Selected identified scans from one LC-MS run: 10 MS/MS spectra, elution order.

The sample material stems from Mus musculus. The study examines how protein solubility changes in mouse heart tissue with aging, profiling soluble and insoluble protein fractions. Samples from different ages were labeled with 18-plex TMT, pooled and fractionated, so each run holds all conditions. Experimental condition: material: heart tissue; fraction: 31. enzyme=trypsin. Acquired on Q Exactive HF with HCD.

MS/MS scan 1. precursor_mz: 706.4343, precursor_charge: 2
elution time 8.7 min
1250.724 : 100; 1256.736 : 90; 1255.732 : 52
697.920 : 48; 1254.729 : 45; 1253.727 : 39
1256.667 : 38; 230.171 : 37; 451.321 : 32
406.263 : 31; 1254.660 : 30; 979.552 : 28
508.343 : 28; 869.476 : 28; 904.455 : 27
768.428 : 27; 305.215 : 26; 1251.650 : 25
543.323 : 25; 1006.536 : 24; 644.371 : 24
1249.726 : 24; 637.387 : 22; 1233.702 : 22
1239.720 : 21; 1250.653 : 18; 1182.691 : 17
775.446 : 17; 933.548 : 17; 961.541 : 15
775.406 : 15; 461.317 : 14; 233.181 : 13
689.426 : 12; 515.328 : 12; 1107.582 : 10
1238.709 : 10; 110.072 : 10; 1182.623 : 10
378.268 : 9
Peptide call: [+304.2071]-RNAESVK[+304.2071]
Probability correct: 90%
Chemical formula: C48[13C]14H108N14[15N]4O18
Residues whose order the peaks leave open: N2-E4, S5-V6
Peak assignments: y1 (451.32), b1 (461.32), b4 (775.45), b6 (961.54), y6-H2O (933.55), p-NH3++ (697.92), whole tag (305.22)
Probable co-eluting peptide: [+304.2071]-THTMEGK[+304.2071] [z=2] - y2 (508.34), b2 (543.32), y3 (637.39), b3 (644.37), y4 (768.43), b4 (775.41), y5 (869.48), b5 (904.46), y6 (1006.54)

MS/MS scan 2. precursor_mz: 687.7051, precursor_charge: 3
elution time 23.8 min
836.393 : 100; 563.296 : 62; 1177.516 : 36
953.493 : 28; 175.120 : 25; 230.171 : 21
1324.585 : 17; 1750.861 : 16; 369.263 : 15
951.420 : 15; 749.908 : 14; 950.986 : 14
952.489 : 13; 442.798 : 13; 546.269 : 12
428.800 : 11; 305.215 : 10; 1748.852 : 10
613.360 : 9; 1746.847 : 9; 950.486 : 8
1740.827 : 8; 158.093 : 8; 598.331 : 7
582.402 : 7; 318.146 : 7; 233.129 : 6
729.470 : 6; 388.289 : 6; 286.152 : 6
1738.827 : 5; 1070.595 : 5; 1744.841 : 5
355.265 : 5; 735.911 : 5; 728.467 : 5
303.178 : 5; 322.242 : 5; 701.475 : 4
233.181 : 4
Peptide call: [+304.2071]-K[+304.2071]FPEDGSEPYGAR
Probability correct: 99%
Chemical formula: C80[13C]14H143N19[15N]4O28
Residues whose order the peaks leave open: P3-E4, G6-E8, P9-Y10, G11-A12
Peak assignments: y1 (175.12), y3 (303.18), y5 (563.30), y8 (836.39), y9 (951.42), y11 (1177.52), y12 (1324.59), b1++ (369.26), b2++ (442.80), b5++ (613.36), b8++ (749.91), y1-NH3 (158.09), y3-NH3 (286.15), y5-NH3 (546.27), internal PYG (318.15), whole tag (305.22)

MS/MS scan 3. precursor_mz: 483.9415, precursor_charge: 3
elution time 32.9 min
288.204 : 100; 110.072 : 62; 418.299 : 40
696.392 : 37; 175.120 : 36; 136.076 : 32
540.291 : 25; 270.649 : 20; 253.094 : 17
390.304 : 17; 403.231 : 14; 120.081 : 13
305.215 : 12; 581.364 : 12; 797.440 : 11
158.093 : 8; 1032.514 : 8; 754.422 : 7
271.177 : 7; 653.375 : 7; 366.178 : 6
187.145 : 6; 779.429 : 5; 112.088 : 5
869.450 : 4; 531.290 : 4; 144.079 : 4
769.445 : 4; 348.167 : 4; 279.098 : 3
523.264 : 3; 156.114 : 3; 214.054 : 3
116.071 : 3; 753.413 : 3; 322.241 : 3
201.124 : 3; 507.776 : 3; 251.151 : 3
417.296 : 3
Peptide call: [+304.2071]-IYDTIHDIR
Probability correct: 99%
Chemical formula: C59[13C]7H105N15[15N]2O19
Residues whose order the peaks leave open: none
Peak assignments: y1 (175.12), y2 (288.20), y3 (403.23), y4 (540.29), y4++ (270.65), y5 (653.38), y6 (754.42), y7 (869.45), y8 (1032.51), b1 (418.30), b2 (581.36), b3 (696.39), b4 (797.44), y1-NH3 (158.09), y2-NH3 (271.18), y4-NH3 (523.26), b4-H2O (779.43), a1 (390.30), a4 (769.45), internal IH (251.15), internal HD (253.09), internal YD (279.10), internal IHD (366.18), Imm-H (110.07), Imm-R-NH3 (112.09), Imm-Y (136.08), whole tag (305.22)

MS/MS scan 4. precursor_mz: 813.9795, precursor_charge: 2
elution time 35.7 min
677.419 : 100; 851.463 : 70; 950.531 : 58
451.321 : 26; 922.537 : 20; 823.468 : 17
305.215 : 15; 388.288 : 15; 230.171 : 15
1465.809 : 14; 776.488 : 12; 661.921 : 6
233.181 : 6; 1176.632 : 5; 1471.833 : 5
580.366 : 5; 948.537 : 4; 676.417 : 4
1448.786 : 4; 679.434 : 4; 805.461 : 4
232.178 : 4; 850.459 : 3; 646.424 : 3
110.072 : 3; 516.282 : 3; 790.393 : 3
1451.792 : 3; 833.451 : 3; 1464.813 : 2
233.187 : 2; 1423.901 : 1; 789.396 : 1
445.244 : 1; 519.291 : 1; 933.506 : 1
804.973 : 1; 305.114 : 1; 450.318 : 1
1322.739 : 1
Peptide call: [+304.2071]-SQVTLDVEK[+304.2071]
Probability correct: 90%
Chemical formula: C59[13C]14H125N13[15N]4O23
Residues whose order the peaks leave open: S1-D6
Peak assignments: y1 (451.32), y2 (580.37), y3 (679.43), b6 (948.54), p-H2O++ (804.97), whole tag (305.22)

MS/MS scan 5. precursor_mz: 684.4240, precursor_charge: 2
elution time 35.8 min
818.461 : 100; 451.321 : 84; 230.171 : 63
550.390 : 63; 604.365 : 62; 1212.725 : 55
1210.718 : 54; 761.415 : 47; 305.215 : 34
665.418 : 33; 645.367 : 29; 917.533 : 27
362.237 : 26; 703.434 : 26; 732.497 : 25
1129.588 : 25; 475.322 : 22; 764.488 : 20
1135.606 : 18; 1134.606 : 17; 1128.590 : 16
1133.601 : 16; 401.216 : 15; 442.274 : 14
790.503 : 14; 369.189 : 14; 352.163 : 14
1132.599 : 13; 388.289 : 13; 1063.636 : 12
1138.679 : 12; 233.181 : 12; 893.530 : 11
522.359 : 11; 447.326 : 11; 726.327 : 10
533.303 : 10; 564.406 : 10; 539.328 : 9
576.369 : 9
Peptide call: [+304.2071]-GLEVDVK[+304.2071]
Probability correct: 99%
Chemical formula: C49[13C]14H108N10[15N]4O18
Residues whose order the peaks leave open: none
Peak assignments: y1 (451.32), y2 (550.39), y3 (665.42), y4 (764.49), y5 (893.53), b1 (362.24), b2 (475.32), b3 (604.37), b4 (703.43), b5 (818.46), b6 (917.53), a2 (447.33), a3 (576.37), whole tag (305.22)

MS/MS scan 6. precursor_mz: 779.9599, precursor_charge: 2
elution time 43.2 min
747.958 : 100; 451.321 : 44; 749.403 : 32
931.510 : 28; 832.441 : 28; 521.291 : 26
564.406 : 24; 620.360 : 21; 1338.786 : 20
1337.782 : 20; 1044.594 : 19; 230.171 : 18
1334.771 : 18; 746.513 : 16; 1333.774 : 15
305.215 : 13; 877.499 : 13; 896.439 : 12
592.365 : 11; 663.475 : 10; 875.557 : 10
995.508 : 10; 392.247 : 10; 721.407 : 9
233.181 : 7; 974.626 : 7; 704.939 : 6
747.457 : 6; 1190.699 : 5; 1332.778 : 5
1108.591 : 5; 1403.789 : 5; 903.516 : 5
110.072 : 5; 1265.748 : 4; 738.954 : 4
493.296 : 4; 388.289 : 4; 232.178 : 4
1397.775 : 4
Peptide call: [+304.2071]-SEVEM[+15.9949]VIK[+304.2071]
Probability correct: 99%
Chemical formula: C56[13C]14H121N11[15N]4O21S
Residues whose order the peaks leave open: none
Peak assignments: y1 (451.32), y2 (564.41), y3 (663.48), b1 (392.25), b2 (521.29), b3 (620.36), b4 (749.40), b5 (896.44), b6 (995.51), b7 (1108.59), y4-CH4SO (746.51), y5-CH4SO (875.56), y6-CH4SO (974.63), b5-CH4SO (832.44), b6-CH4SO (931.51), b7-CH4SO (1044.59), a2 (493.30), a3 (592.37), a4 (721.41), p-CH4SO++ (747.96), whole tag (305.22)

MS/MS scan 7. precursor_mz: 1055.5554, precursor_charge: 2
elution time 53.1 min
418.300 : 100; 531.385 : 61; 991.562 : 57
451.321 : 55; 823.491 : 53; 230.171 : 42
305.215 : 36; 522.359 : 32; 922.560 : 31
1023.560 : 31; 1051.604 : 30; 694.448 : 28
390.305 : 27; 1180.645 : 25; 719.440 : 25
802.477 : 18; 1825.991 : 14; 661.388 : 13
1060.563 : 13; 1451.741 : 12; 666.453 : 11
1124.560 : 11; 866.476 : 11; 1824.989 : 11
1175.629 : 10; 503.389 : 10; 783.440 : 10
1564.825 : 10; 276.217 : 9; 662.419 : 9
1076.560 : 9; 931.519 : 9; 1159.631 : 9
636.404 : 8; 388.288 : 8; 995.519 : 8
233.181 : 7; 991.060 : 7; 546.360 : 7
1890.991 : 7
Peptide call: [+304.2071]-LIYEVEEM[+15.9949]GGM[+15.9949]AK[+304.2071]
Probability correct: 90%
Chemical formula: C80[13C]14H154N16[15N]4O29S2
Residues whose order the peaks leave open: G9-M11
Peak assignments: y1 (451.32), y2 (522.36), y5 (783.44), b1 (418.30), b2 (531.39), b3 (694.45), b4 (823.49), b5 (922.56), b6 (1051.60), b7 (1180.65), y4-CH4SO (662.42), y5-CH4SO (719.44), y6-CH4SO (866.48), y7-CH4SO (995.52), y8-CH4SO (1124.56), a1 (390.31), a2 (503.39), a3 (666.45), p-CH4SO++ (1023.56), whole tag (305.22)

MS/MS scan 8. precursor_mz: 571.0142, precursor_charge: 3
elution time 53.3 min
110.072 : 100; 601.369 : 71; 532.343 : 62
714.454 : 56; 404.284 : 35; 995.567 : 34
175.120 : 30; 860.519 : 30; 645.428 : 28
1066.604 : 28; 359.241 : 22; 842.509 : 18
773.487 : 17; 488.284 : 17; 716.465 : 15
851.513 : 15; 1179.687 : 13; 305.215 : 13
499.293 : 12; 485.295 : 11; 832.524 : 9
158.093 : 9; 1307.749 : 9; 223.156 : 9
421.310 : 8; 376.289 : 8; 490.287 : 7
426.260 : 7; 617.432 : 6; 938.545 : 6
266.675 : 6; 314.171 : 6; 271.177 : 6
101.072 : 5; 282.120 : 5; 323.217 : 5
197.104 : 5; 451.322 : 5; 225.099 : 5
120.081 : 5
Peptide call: [+304.2071]-VQLAGSHILEALR
Probability correct: 99%
Chemical formula: C70[13C]7H132N20[15N]2O21
Residues whose order the peaks leave open: A11-L12
Peak assignments: y1 (175.12), y3 (359.24), y4 (488.28), y5 (601.37), y6 (714.45), y7 (851.51), y7++ (426.26), y8 (938.55), y9 (995.57), y10 (1066.60), y11 (1179.69), y12 (1307.75), b1 (404.28), b2 (532.34), b3 (645.43), b4 (716.47), b5 (773.49), b6 (860.52), b7++ (499.29), y1-NH3 (158.09), y2-NH3 (271.18), b6-H2O (842.51), b7-H2O++ (490.29), a1 (376.29), a3 (617.43), a6 (832.52), internal SH-CO (197.10), internal SH (225.10), internal GSH (282.12), internal LEA (314.17), Imm-Q (101.07), Imm-H (110.07), whole tag (305.22)

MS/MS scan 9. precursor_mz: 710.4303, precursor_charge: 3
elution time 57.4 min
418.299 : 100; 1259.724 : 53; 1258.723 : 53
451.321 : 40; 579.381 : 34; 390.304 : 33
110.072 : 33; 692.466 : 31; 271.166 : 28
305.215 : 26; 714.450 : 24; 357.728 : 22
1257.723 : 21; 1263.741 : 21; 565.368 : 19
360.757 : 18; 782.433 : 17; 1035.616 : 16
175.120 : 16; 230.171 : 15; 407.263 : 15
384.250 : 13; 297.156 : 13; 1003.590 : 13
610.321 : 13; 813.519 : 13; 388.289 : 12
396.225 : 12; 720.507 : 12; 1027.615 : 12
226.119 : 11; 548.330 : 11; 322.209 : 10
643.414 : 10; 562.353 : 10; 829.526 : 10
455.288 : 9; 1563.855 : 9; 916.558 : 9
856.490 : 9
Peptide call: [+304.2071]-IPQAVVDVSSHLQK[+304.2071]
Probability correct: 99%
Chemical formula: C83[13C]14H163N21[15N]4O27
Residues whose order the peaks leave open: P2-Q3, V6-D7
Peak assignments: y1 (451.32), y2 (579.38), y3 (692.47), y4 (829.53), y5 (916.56), y6 (1003.59), y13++ (856.49), b1 (418.30), b3 (643.41), b4 (714.45), b5 (813.52), b7 (1027.62), y2-NH3 (562.35), a1 (390.30), internal PQ (226.12), internal PQA (297.16), internal PQAV (396.23), internal PQAVVD (610.32), Imm-H (110.07), whole tag (305.22)

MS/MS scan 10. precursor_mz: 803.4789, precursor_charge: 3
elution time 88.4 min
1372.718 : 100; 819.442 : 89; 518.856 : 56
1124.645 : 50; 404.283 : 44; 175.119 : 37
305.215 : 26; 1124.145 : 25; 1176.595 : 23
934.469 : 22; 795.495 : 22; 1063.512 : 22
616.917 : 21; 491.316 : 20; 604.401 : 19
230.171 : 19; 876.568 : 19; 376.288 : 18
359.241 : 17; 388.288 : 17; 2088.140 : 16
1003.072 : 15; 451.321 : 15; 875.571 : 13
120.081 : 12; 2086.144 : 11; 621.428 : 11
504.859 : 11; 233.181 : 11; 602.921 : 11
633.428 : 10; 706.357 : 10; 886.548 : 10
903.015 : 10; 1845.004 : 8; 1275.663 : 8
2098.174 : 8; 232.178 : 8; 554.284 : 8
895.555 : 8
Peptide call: [+304.2071]-VSLK[+304.2071]PVIEDLSMELAR
Probability correct: 99%
Chemical formula: C95[13C]14H188N22[15N]4O31S
Residues whose order the peaks leave open: M12-E13, L14-A15
Peak assignments: y1 (175.12), y3 (359.24), y6 (706.36), y7 (819.44), y8 (934.47), y9 (1063.51), y10 (1176.60), y11 (1275.66), y12 (1372.72), y13++ (903.02), y15++ (1003.07), b1 (404.28), b2 (491.32), b3 (604.40), b4++ (518.86), b6++ (616.92), b9++ (795.50), b11++ (895.56), b11-H2O++ (886.55), a1 (376.29), internal PVIED (554.28), internal SLK[+304.2071] (633.43), whole tag (305.22)